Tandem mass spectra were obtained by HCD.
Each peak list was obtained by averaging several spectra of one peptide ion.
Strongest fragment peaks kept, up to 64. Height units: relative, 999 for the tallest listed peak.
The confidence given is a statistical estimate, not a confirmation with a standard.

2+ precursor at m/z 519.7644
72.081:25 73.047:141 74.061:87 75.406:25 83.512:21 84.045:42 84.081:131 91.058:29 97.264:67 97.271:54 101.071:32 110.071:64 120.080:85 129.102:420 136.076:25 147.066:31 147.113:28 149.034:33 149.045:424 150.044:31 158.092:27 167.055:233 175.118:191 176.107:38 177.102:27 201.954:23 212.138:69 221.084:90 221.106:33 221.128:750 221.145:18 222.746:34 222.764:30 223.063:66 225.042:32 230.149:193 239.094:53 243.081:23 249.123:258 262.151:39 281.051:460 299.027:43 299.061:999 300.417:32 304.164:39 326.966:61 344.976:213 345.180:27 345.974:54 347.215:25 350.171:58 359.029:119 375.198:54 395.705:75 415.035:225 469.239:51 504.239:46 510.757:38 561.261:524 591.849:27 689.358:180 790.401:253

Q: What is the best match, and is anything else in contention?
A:
1) TFTKGD(me)AER [98%]

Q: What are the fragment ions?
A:
74.061 a1+
84.045 imm(E-H2O)
84.081 imm(K-NH3)
120.080 imm(F)
158.092 y1-NH3+
175.118 y1+
221.128 a2+
249.123 b2+
304.164 y2+
345.180 y6++
350.171 b3+
375.198 y3+
395.705 y7++
469.239 y8++
504.239 y4+
510.757 prec-H2O++
561.261 y5+
689.358 y6+
790.401 y7+

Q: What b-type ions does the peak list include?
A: b2 and b3.

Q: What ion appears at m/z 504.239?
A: At m/z 504.239 the ion is y4+, which denotes the last 4 residues (DAER), charge 1+.

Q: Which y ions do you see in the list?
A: y1, y2, y3, y4, y5, y6, y7 and y8.